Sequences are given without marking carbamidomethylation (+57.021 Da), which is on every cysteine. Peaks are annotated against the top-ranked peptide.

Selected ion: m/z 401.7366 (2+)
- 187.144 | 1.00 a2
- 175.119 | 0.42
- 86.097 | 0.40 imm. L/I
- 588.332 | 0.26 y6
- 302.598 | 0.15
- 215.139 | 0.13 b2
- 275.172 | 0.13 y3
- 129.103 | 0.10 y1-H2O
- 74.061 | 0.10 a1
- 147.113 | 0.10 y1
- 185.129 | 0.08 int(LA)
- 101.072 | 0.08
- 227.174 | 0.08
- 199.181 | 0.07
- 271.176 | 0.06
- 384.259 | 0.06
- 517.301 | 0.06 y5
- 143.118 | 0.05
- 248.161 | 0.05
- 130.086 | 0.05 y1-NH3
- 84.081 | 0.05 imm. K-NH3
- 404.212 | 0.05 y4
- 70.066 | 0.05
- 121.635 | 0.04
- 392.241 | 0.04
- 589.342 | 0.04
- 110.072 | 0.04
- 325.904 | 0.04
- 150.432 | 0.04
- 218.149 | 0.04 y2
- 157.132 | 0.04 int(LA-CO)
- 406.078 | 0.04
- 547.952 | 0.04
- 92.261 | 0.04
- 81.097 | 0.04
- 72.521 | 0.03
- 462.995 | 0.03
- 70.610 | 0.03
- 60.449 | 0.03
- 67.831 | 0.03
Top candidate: TLALEGAK (0.99)
Formula: C35H63N9O12
Calculated mass: 801.4596 Da
Mass error: -1.2 ppm
Intensity explained: 61%
Bond coverage: 6 of 7
Organism: Aspergillus brasiliensis
Precursor neutral mass: 801.459 Da
Order taken from the database: T1-L2

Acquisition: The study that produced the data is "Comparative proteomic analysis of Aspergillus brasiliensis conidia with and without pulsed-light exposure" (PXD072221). The sample is from Aspergillus brasiliensis CBS 101740. Recorded for this sample: strain: CBS 101740; material: conidia; treatment: untreated control; dose: 0 J/cm2. Peptides were generated by digestion with trypsin. The data come from Q Exactive HF.